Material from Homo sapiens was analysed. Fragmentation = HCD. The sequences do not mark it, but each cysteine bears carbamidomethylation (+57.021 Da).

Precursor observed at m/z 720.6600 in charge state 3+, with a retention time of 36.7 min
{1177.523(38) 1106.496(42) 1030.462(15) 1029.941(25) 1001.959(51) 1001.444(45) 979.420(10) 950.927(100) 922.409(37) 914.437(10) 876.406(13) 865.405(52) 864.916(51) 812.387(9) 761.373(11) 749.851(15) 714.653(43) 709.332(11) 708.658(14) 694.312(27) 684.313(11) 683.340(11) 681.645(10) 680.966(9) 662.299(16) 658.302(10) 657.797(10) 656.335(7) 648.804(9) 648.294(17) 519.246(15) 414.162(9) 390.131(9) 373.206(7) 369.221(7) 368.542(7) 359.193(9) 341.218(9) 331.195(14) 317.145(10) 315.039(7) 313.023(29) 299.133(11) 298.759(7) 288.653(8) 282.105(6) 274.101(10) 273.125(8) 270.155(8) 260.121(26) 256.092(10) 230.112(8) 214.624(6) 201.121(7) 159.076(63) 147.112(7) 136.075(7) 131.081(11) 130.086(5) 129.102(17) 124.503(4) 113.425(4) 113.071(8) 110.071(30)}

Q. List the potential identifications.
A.
#1 TGTGDTEIAHATEDLENNGSK 0.99

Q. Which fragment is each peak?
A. 110.071: imm. H, 129.102: y1-H2O, 130.086: y1-NH3, 131.081: a2, 147.112: y1, 159.076: b2, 256.092: internal-TGD-H2O, 260.121: b3, 274.101: internal-TGD, 299.133: b4-H2O, 317.145: b4, 414.162: b5-H2O, 519.246: y5, 648.294: y6, 648.804: y12-H2O(2+), 657.797: y12(2+), 658.302: y12(2+) M+1, 684.313: y13-H2O(2+), 714.653: precursor-H2O(3+), 749.851: y14(2+), 761.373: y7, 864.916: y16(2+), 876.406: y8, 922.409: y17(2+), 950.927: y18(2+), 1001.444: y19(2+), 1106.496: y10, 1177.523: y11

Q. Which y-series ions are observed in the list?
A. y1, y5, y6, y7, y8, y10, y11, y12, y14, y16, y17, y18 and y19.